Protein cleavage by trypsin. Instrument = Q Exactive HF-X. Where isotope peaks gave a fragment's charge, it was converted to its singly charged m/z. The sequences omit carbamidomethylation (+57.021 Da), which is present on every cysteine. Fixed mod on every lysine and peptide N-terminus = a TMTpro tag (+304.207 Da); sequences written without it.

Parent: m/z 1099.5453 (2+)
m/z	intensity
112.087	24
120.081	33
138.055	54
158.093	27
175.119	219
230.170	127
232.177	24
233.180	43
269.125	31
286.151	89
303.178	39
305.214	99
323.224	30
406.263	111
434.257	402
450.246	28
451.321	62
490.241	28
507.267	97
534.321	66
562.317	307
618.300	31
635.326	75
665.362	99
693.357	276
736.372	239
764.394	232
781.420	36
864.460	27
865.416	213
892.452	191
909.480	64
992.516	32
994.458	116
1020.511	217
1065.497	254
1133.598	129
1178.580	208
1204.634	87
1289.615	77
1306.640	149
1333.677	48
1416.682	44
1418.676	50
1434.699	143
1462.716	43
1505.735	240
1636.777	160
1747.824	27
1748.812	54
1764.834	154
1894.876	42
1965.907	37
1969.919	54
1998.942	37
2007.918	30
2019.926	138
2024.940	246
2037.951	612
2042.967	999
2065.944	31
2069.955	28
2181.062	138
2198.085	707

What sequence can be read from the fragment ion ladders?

Taking the precursor at m/z 1099.5453 with its charge of 2+, we get a neutral mass of 2197.076 Da.

Reading the y ions from the C-terminus, with water plus a proton (19.018) as the start:
y1 175.119: +156.101 = R
y2 303.178: +128.059 = Q
y3 450.246: +147.068 = F
y4 507.267: +57.021 = G
y5 635.326: +128.059 = Q
y6 736.372: +101.046 = T
y7 865.416: +129.044 = E
y8 994.458: +129.042 = E
y9 1065.497: +71.039 = A
y10 1178.580: +113.083 = L/I
y11 1306.640: +128.060 = Q
y12 1434.699: +128.059 = Q
y13 1505.735: +71.036 = A
y14 1636.777: +131.042 = M
y15 1764.834: +128.057 = Q
How far from the last y ion to MH+? 433.25 = E with the terminal +304.21

b series, reading in from the N-terminus, initial value a proton (1.007):
b1 434.257: +433.250 = E with the terminal +304.21
b2 562.317: +128.060 = Q
b3 693.357: +131.040 = M
b4 764.394: +71.037 = A
b5 892.452: +128.058 = Q
b6 1020.511: +128.059 = Q
b7 1133.598: +113.087 = L/I
b8 1204.634: +71.036 = A
b9 1333.677: +129.043 = E
b10 1462.716: +129.039 = E

Calculated mass 2197.076 Da; matched peptide EQMAQQLAEETQGFQR. Telling L from I takes more than these masses.

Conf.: confident
Peak identities: {"2198.085": "p", "434.257": "b1", "562.317": "b2", "693.357": "b3", "1065.497": "y9", "1505.735": "y13", "736.372": "y6", "764.394": "b4", "175.119": "y1", "1020.511": "b6", "865.416": "y7", "1178.580": "y10", "892.452": "b5", "1636.777": "y14", "1764.834": "y15", "1306.640": "y11", "1434.699": "y12", "1133.598": "b7", "994.458": "y8", "406.263": "a1", "305.214": "tag ion", "665.362": "a3", "507.267": "y4", "286.151": "y2-NH3", "1204.634": "b8", "1289.615": "y11-NH3", "635.326": "y5", "534.321": "a2", "1333.677": "b9", "1416.682": "y12-H2O", "1462.716": "b10", "303.178": "y2", "120.081": "imm(F)", "992.516": "a6", "618.300": "y5-NH3", "490.241": "y4-NH3", "450.246": "y3", "158.093": "y1-NH3", "864.460": "a5", "112.087": "imm(R-NH3)"}